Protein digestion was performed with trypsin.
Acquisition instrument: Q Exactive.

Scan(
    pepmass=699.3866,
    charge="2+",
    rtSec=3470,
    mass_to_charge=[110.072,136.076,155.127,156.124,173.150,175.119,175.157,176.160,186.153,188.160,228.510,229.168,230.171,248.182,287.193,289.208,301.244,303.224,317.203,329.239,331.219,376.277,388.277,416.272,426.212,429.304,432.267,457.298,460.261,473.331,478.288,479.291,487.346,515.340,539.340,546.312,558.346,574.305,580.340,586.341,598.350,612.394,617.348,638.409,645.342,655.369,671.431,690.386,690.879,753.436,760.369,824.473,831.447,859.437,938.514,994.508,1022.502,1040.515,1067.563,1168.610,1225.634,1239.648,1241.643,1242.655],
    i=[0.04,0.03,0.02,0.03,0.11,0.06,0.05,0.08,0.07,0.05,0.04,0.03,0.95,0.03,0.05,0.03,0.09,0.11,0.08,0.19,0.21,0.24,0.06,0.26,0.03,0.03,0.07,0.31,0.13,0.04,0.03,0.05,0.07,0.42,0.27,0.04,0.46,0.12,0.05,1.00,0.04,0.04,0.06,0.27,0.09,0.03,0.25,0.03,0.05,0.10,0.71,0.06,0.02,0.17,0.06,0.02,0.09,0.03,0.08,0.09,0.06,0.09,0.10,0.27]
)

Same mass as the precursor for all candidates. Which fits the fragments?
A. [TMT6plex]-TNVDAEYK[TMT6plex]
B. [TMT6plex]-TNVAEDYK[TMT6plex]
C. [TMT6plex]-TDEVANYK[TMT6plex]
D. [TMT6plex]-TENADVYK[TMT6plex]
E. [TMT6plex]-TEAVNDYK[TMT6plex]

(D)

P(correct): 0.99
What each peak is: 136.076 Imm-Y, 230.171 tag ion, 303.224 a(1), 331.219 b(1), 376.277 y(1), 432.267 a(2), 460.261 b(2), 539.340 y(2), 546.312 a(3), 574.305 b(3), 617.348 a(4), 638.409 y(3), 645.342 b(4), 690.386 precursor-H2O++, 690.879 precursor-NH3++, 753.436 y(4), 760.369 b(5), 824.473 y(5), 831.447 a(6), 859.437 b(6), 938.514 y(6), 994.508 a(7), 1022.502 b(7), 1067.563 y(7)